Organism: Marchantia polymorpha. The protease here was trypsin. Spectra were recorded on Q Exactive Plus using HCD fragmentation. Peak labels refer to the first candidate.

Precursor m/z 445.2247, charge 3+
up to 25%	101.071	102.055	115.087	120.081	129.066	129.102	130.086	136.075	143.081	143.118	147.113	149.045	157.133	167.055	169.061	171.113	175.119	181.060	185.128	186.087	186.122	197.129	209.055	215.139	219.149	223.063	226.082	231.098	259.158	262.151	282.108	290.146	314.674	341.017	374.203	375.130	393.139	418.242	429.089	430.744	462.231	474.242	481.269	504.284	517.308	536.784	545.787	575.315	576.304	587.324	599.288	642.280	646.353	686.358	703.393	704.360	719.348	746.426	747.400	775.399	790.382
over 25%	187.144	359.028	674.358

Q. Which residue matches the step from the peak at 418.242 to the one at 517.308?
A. Peak-to-peak difference 99.066; matches valine (V), residue mass 99.068.

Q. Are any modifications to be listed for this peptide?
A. Modifications to report: none.

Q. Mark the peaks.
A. 175.119 y1; 290.146 y2; 418.242 y3; 517.308 y4; 259.158 y4^2; 646.353 y5; 747.400 y6; 374.203 y6^2; 430.744 y7^2; 481.269 y8^2; 545.787 y9^2; 314.674 y5-H2O^2; 536.784 y9-H2O^2; 226.082 b2-H2O; 102.055 a1

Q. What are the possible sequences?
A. ENETLTEVKDR [secure]
Probably mixed in: IAELAESR (2+, m/z 444.74): 185.128 b2; 262.151 y2; 462.231 y4; 575.315 y5; 704.360 y6; 775.399 y7